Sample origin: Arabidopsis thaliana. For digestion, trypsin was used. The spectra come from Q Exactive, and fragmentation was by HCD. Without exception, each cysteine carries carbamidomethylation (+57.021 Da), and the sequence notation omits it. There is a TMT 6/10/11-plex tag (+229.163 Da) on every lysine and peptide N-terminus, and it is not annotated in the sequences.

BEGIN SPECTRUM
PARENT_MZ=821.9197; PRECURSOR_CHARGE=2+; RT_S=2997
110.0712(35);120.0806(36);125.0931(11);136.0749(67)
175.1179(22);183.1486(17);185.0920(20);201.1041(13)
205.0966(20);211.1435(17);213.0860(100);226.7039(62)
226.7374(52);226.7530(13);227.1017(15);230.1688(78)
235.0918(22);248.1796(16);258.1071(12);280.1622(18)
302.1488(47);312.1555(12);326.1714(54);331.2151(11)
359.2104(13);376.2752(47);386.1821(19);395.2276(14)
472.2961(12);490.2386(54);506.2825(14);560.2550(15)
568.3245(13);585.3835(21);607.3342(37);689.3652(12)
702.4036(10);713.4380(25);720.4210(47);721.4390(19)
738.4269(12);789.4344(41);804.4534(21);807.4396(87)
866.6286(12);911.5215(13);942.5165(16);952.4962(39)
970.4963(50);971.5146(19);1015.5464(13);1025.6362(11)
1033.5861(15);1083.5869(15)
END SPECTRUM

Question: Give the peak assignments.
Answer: 807.44 -> b5; 230.17 -> intact tag; 136.07 -> imm Y; 326.17 -> int. LPD; 970.50 -> b6; 720.42 -> b4; 789.43 -> b5-18; 952.50 -> b6-18; 607.33 -> b3; 120.08 -> imm F; 235.09 -> y2; 971.51 -> b6 isotope; 942.52 -> a6; 1083.59 -> b7; 560.26 -> y5; 506.28 -> b2; 702.40 -> b4-18

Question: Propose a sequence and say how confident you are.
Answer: FETLSYLPDLTD (firm, 99%)

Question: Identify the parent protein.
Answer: Ribulose bisphosphate carboxylase small subunit 1A, chloroplastic (RBCS-1A, P10795), residues 67 to 78; number of other genes with the same peptide: 3.

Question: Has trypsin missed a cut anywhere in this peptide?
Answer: Zero.